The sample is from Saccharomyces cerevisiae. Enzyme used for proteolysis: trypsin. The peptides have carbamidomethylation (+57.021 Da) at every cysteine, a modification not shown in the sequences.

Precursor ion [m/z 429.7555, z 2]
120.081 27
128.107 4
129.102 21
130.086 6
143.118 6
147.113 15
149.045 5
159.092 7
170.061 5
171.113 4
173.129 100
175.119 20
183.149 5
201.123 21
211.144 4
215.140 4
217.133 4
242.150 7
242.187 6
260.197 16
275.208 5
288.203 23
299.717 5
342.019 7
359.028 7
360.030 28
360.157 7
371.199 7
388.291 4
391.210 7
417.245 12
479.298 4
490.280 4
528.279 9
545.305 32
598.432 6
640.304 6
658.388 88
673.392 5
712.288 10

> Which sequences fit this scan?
{"SILQEIR": 0.99}

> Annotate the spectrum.
a2 (173.129), y5 (658.388), y4 (545.305), y2 (288.203), b2 (201.123), y1 (175.119), y3 (417.245), y4-NH3 (528.279), internal LQ (242.150)

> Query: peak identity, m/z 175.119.
The peak at m/z 175.119 is the ion y1, which here means the last residue (R), charge 1+.